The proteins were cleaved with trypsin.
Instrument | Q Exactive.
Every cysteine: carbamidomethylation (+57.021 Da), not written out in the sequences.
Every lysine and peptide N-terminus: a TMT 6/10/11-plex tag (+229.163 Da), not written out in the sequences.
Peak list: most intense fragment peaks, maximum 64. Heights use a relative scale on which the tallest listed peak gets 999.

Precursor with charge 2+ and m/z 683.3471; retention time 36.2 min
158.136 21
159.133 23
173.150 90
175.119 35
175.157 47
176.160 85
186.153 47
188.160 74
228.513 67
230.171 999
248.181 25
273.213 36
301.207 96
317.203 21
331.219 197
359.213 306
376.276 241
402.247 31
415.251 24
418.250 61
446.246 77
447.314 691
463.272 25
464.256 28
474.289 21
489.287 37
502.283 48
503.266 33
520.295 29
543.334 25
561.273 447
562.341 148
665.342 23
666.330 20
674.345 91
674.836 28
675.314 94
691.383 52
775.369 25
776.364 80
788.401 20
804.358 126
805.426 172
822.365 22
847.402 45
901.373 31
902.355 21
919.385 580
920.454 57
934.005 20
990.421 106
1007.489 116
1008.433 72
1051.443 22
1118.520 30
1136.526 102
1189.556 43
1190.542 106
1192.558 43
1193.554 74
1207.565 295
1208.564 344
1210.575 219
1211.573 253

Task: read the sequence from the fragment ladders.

The precursor is at m/z 683.3471, its charge is 2+, and its neutral mass is 1364.680 Da.

y ladder, read from the C-terminal end, beginning with water plus a proton (19.018):
y1 376.276: +357.258 = K(+229.16)
y2 447.314: +71.038 = A
y3 562.341: +115.027 = D
y4 691.383: +129.042 = E
y5 805.426: +114.043 = N
y6 920.454: +115.028 = D
y7 1007.489: +87.035 = S
Delta (MH+ - last y): 358.20 = E with the terminal +229.16

Take a proton (1.007) as the start and read the b series from the N-terminus:
b1 359.213: +358.206 = E with the terminal +229.16
b2 446.246: +87.033 = S
b3 561.273: +115.027 = D
b4 675.314: +114.041 = N
b5 804.358: +129.044 = E
b6 919.385: +115.027 = D
b7 990.421: +71.036 = A
MH+ minus water minus the last b ion: 357.26 = K(+229.16)

The matched sequence, ESDNEDAK, has a theoretical mass of 1364.683 Da.

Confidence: very strong, 99%
Fragment matches: 230.171 is whole tag, 331.219 is a1, 359.213 is b1, 376.276 is y1, 418.250 is a2, 446.246 is b2, 447.314 is y2, 561.273 is b3, 562.341 is y3, 674.345 is p-H2O++, 674.836 is p-NH3++, 675.314 is b4, 691.383 is y4, 776.364 is a5, 788.401 is y5-NH3, 804.358 is b5, 805.426 is y5, 901.373 is b6-H2O, 902.355 is b6-NH3, 919.385 is b6, 920.454 is y6, 990.421 is b7, 1007.489 is y7